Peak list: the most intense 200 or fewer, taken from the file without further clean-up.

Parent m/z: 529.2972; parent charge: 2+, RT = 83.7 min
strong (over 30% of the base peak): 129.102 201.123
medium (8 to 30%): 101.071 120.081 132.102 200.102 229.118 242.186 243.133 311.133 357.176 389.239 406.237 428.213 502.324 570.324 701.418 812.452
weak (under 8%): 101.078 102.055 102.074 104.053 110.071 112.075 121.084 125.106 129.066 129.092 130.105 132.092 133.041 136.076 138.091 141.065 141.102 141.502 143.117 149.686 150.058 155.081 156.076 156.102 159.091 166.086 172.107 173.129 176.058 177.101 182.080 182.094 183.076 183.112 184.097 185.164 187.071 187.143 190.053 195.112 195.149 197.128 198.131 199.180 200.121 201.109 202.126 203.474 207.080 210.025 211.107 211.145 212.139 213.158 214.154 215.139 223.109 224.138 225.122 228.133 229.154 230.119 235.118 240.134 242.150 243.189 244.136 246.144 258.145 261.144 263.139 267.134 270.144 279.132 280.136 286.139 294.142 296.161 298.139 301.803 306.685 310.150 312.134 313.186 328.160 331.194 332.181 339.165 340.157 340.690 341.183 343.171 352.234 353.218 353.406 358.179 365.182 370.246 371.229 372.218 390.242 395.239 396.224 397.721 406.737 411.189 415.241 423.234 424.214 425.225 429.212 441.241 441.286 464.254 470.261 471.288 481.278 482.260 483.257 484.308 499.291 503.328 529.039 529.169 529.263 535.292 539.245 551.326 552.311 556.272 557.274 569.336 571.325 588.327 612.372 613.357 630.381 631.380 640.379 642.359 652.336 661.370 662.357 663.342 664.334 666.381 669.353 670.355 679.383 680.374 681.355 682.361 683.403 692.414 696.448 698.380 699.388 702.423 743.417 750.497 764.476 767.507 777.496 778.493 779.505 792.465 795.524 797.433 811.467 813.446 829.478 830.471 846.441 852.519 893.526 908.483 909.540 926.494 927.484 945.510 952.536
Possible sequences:
1) DLQAQLKEL - very strong
Mods: none
Intensity explained: 58%
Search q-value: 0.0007
Source protein: ERC protein 2 (ERC2, O15083)
Protein's organism: Homo sapiens
Fragment matches: 132.102 is y1, 261.144 is y2, 389.239 is y3, 502.324 is y4, 630.381 is y5, 701.418 is y6, 829.478 is y7, 415.241 is y7^2, 229.118 is b2, 357.176 is b3, 428.213 is b4, 556.272 is b5, 669.353 is b6, 926.494 is b8, 243.133 is y2-H2O, 371.229 is y3-H2O, 484.308 is y4-H2O, 612.372 is y5-H2O, 613.357 is y5-NH3, 306.685 is y5-H2O^2, 683.403 is y6-H2O, 811.467 is y7-H2O, 812.452 is y7-NH3, 406.237 is y7-H2O^2, 211.107 is b2-H2O, 339.165 is b3-H2O, 411.189 is b4-NH3, 539.245 is b5-NH3, 908.483 is b8-H2O, 201.123 is a2, 172.107 is internal QA-CO, 200.102 is internal QA, 214.154 is internal LQ-CO, 240.134 is internal KE-H2O, 242.150 is internal LQ, 242.186 is internal LK, 258.145 is internal KE, 313.186 is internal LQA, 328.160 is internal QAQ, 370.246 is internal QLK, 441.241 is internal LQAQ, 101.071 is imm. Q, 102.055 is imm. E, 102.074 is imm. Q+i, 202.126 is a2+i, 230.119 is b2+i, 243.189 is internal LK+i, 244.136 is y2-H2O+i, 358.179 is b3+i, 390.242 is y3+i, 406.737 is y7-H2O^2+i, 429.212 is b4+i, 503.328 is y4+i, 557.274 is b5+i, 631.380 is y5+i, 670.355 is b6+i, 702.423 is y6+i

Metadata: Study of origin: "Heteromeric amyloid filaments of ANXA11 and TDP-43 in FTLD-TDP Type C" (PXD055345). The sample was sourced from Homo sapiens. Experimental condition: material: prefrontal cortex, sarkosyl-insoluble filament extract; clinical group: FTLD-TDP type C; extract: sarkosyl-insoluble, chymotrypsin digest; fraction: 1. Protease for the digest: chymotrypsin. Tandem mass spectra were obtained on Q Exactive Plus by means of HCD fragmentation.